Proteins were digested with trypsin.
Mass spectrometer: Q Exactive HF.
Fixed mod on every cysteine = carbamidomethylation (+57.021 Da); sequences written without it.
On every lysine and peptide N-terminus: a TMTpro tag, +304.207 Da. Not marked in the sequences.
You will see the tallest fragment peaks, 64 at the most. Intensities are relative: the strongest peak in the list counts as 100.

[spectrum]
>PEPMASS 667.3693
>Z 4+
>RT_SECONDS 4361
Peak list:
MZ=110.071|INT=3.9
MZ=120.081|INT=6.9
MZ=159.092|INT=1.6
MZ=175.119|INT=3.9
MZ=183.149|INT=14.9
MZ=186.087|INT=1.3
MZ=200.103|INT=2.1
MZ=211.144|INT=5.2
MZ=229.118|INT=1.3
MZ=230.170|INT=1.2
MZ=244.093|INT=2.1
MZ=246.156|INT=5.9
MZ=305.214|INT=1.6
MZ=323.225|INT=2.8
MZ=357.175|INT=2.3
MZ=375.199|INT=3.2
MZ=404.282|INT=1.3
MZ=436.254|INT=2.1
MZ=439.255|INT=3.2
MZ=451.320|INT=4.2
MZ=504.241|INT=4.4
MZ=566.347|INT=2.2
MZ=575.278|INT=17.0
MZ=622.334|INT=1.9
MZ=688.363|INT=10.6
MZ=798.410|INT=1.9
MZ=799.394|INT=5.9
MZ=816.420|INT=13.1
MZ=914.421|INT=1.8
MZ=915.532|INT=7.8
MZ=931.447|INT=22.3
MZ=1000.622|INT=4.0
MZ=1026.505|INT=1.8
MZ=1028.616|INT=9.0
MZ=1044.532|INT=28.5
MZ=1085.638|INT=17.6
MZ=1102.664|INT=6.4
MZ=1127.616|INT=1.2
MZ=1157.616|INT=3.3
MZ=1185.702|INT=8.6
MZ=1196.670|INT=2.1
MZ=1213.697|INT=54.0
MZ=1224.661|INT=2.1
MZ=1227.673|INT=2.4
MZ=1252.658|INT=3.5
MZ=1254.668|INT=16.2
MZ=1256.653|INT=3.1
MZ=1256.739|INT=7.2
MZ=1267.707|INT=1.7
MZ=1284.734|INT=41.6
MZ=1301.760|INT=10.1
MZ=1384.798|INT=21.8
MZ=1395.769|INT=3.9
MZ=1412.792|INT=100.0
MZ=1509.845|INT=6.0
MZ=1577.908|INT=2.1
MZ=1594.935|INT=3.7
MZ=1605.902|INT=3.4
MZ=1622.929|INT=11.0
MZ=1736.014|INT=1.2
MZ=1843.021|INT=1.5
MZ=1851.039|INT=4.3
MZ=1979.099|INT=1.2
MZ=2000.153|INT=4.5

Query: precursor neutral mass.
2665.448 Da, calculated as (m/z − 1.00728) × 4.

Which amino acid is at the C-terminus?
R = arginine.

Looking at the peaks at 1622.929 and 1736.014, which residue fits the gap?
The step is 113.085; leucine or isoleucine (L/I) has residue mass 113.084 and matches it.

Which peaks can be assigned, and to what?
y1 = 175.119, internal PI-CO = 183.149, internal GQ = 186.087, internal QA = 200.103, internal PI = 211.144, internal ID = 229.118, internal DQ = 244.093, y2 = 246.156, cleaved tag = 305.214, internal IDQ = 357.175, y3 = 375.199, b1 = 404.282, internal PIID = 439.255, y4 = 504.241, y5 = 575.278, y6 = 688.363, y7-H2O = 798.410, y7-NH3 = 799.394, y7 = 816.420, y8-NH3 = 914.421, b6 = 915.532, y8 = 931.447, a7 = 1000.622, b7 = 1028.616, y9 = 1044.532, b8 = 1085.638, y10 = 1157.616, a9 = 1185.702, b9-NH3 = 1196.670, b9 = 1213.697, y11 = 1254.668, a10 = 1256.739, b10-NH3 = 1267.707, b10 = 1284.734, a11 = 1384.798, b11-NH3 = 1395.769, b11 = 1412.792, b12 = 1509.845, a13 = 1594.935, b13-NH3 = 1605.902, b13 = 1622.929, b14 = 1736.014, b15 = 1851.039, b16 = 1979.099

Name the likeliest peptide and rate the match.
VGRPSNIGQAQPIIDQLAEEAR (confidence 99%)

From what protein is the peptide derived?
Poly(U)-binding-splicing factor PUF60 (Puf60, Q9WV25), residues 207 to 228.

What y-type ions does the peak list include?
y1, y2, y3, y4, y5, y6, y7, y8, y9, y10 and y11.

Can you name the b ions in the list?
b1, b6, b7, b8, b9, b10, b11, b12, b13, b14, b15 and b16.

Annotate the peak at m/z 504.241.
The ion y4 gives the peak at m/z 504.241; it corresponds to the last 4 residues (EEAR), charge 1+.